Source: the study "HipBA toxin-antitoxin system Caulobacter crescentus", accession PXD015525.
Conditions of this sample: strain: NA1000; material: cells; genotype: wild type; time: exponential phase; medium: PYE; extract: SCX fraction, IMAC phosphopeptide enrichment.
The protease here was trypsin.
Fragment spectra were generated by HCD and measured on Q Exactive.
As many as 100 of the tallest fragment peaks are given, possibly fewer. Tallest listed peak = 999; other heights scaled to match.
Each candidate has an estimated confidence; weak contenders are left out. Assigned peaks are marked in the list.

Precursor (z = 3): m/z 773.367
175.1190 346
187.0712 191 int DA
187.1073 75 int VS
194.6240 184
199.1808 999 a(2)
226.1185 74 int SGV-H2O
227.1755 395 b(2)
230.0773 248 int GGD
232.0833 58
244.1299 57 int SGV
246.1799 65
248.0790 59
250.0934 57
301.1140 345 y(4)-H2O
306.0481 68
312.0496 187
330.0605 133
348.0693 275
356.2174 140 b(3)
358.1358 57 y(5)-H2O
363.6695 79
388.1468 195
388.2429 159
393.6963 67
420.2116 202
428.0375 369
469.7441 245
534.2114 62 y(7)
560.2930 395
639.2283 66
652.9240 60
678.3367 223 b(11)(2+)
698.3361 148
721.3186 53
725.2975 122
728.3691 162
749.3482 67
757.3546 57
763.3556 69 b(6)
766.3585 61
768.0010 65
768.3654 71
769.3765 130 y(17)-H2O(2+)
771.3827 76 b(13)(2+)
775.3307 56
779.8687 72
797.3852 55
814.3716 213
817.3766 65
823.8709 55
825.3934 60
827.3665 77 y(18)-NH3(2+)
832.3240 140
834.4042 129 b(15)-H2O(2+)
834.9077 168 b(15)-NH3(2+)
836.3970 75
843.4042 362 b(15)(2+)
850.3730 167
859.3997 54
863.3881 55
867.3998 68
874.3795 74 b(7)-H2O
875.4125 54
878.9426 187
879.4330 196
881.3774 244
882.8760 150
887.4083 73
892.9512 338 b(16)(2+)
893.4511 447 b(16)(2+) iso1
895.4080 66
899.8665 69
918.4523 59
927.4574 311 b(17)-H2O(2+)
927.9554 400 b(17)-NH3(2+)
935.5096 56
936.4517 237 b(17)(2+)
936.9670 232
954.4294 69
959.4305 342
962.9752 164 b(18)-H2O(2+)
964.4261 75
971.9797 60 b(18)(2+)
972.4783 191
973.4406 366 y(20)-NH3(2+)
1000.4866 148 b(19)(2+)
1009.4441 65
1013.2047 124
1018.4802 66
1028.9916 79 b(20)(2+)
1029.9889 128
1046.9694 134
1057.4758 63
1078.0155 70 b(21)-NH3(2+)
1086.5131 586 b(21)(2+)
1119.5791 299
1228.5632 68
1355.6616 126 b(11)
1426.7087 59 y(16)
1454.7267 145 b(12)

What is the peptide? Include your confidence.
LIEYEDERLGHVSSGVSAGGDAG
Assignment confidence: 0.99

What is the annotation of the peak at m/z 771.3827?
m/z: 771.3827 | Ion: b(13)(2+) | Description: the first 13 residues (LIEYEDERLGHVS), charge 2+

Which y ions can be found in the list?
y7 and y16.